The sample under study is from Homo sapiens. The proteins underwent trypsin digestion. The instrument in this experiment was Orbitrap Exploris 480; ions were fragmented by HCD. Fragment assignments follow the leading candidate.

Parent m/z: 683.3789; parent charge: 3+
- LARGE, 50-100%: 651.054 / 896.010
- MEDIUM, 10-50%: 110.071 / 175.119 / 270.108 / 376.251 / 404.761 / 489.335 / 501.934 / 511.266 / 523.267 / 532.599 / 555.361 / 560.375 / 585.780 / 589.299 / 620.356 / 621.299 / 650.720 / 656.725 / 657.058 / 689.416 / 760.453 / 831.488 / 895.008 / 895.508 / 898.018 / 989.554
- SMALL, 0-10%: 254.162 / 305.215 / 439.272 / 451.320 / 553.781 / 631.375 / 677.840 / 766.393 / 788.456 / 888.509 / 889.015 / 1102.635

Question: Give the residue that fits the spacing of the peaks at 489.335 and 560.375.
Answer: It works out to 71.040, which fits alanine (A) (residue mass 71.037).

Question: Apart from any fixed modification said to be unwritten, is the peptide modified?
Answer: Yes, modified as follows: a TMTpro tag on the N-terminus and phosphorylation on S9.

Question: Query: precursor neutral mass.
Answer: With 1.00728 as the proton mass, (m/z − 1.00728) × 3 = 2047.115 Da.

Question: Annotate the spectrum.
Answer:
y_1 175.119
y_5 555.361
y_7^2 404.761
b_1 376.251
b_2 489.335
b_3 560.375
b_4 689.416
b_5 760.453
b_6 831.488
y_8-H3PO4^2 439.272
y_12-H3PO4^2 631.375
p-H3PO4^3 650.720
whole tag 305.215
p-H3PO4^3 M+1 651.054

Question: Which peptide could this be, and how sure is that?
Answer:
- (+304.21)-ALAEAALES(+79.97)PRPALVR (0.99)

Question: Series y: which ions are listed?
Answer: y1, y5 and y7.

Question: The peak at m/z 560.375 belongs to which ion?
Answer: The annotation at m/z 560.375 is b_3, which stands for the first 3 residues (ALA), charge 1+.